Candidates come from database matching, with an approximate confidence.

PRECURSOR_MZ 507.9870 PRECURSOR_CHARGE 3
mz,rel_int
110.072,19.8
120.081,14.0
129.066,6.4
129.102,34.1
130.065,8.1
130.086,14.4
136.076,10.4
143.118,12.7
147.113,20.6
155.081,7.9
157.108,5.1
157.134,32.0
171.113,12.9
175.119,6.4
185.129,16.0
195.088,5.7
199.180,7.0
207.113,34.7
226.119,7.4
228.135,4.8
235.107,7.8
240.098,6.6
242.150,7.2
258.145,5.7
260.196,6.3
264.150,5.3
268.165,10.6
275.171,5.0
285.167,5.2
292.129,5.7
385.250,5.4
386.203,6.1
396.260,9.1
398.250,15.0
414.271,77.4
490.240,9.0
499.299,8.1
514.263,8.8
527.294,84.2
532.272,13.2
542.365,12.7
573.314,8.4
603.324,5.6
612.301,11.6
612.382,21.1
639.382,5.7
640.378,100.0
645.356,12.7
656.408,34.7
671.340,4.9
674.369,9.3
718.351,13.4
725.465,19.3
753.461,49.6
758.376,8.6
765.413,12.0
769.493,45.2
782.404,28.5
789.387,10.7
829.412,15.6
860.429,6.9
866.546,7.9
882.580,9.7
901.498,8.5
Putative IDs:
1. RQLELLLNKPGLK (0.50)
2. RQLELILNKPGLK (0.50)
The sequence fits with Ile and with Leu.
Marked peaks (top candidate): 640.378 b5, 527.294 b4, 414.271 y4, 753.461 b6, 769.493 y7, 656.408 y6, 129.102 y1-H2O, 612.382 a5, 147.113 y1, 725.465 a6, 398.250 b3, 130.086 y1-NH3, 171.113 int(GL), 143.118 int(GL-CO), 542.365 y5, 268.165 int(PGL), 882.580 y8, 396.260 y4-H2O, 499.299 a4, 866.546 b7, 155.081 int(PG), 242.150 int(QL), 260.196 y2, 639.382 y6-NH3, 385.250 y7²⁺, 264.150 b4²⁺, 285.167 b2, 228.135 int(LN)

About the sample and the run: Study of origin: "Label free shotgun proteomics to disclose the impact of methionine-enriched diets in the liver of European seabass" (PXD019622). The sample under study is from Dicentrarchus labrax. Recorded for this sample: material: liver; time: 85 days of feeding. Cleavage enzyme: trypsin. The instrument in this experiment was Q Exactive.